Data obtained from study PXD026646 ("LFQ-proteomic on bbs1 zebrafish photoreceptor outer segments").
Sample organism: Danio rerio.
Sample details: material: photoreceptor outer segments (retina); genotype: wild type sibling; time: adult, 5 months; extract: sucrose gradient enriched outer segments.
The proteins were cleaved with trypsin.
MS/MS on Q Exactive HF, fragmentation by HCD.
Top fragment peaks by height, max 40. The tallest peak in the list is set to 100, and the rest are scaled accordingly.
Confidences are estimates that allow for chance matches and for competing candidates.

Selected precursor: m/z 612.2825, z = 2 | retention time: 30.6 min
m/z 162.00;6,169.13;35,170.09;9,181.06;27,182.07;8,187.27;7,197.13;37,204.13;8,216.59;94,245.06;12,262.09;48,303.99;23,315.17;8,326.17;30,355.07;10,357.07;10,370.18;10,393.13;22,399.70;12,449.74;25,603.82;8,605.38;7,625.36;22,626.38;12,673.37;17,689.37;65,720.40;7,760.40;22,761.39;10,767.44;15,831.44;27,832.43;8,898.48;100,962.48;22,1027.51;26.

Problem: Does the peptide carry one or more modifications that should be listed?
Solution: Yes, the peptide is modified: oxidation on M2 and oxidation on M8.

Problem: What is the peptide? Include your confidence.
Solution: NM[+15.9949]MAAPLM[+15.9949]QGK
Confidence: 0.99

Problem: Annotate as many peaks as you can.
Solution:
- 204.13: y2
- 245.06: b2-17
- 262.09: b2
- 315.17: y3-17
- 393.13: b3
- 625.36: y6-64
- 689.37: y6
- 760.40: y7
- 767.44: y8-64
- 831.44: y8
- 962.48: y9